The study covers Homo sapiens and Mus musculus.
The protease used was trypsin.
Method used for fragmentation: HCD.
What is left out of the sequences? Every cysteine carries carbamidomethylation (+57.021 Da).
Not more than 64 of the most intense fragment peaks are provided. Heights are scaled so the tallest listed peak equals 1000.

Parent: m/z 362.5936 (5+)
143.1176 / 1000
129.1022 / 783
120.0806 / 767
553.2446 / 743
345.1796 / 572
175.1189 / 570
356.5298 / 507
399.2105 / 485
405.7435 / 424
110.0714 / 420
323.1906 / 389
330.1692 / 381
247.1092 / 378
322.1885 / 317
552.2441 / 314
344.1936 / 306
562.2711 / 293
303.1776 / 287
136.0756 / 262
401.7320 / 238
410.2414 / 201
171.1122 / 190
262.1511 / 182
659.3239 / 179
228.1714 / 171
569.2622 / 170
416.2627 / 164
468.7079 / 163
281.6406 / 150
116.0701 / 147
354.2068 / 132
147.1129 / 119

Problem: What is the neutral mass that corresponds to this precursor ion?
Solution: From (m/z − 1.00728) × 5 we get 1807.932 Da.

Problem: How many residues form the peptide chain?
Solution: 15 residues long.

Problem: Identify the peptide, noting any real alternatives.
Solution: VKTDRPLPENPYHSR
ID confidence: very strong, 99%

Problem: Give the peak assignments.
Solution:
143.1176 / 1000 ?
129.1022 / 783 ?
120.0806 / 767 ?
553.2446 / 743 ?
345.1796 / 572 int(KTD)
175.1189 / 570 y1
356.5298 / 507 ?
399.2105 / 485 y3
405.7435 / 424 b7(2+)
110.0714 / 420 immonium H
323.1906 / 389 ?
330.1692 / 381 y5(2+)
247.1092 / 378 ?
322.1885 / 317 ?
552.2441 / 314 ?
344.1936 / 306 ?
562.2711 / 293 y4
303.1776 / 287 b8(3+)
136.0756 / 262 immonium Y
401.7320 / 238 ?
410.2414 / 201 ?
171.1122 / 190 ?
262.1511 / 182 y2
659.3239 / 179 y5
228.1714 / 171 b2
569.2622 / 170 ?
416.2627 / 164 ?
468.7079 / 163 ?
281.6406 / 150 y4(2+)
116.0701 / 147 ?
354.2068 / 132 ?
147.1129 / 119 ?

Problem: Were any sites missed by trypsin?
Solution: missed=1; after K2.

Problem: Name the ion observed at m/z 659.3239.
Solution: The peak at m/z 659.3239 belongs to y5, i.e. the last 5 residues (PYHSR), charge 1+.